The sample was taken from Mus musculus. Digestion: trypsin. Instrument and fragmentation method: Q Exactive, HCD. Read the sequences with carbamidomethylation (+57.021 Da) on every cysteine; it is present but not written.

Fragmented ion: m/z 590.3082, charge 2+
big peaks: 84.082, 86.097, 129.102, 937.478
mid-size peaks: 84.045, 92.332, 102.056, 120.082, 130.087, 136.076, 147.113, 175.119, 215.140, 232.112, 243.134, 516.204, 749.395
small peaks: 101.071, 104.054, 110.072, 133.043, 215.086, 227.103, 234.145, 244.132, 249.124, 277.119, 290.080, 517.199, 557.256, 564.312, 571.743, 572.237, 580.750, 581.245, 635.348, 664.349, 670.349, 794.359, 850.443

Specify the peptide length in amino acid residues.
Peptide length = 10 residues.

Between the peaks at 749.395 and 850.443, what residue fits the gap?
They sit 101.048 apart, and that matches threonine (T) (residue mass 101.048).

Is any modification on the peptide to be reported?
No.

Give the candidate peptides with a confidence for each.
- LESTNAFLER | secure

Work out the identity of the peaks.
mz,ion
175.119,y1
564.312,y4
635.348,y5
749.395,y6
850.443,y7
937.478,y8
243.134,b2
215.140,a2
84.045,Imm-E-H2O
86.097,Imm-L/I
102.056,Imm-E
120.082,Imm-F

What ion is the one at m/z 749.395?
Peak at m/z 749.395, assigned y6: the last 6 residues (NAFLER), charge 1+.

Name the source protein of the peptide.
M-phase phosphoprotein 8 (Mphosph8, Q3TYA6), residues 346 to 355.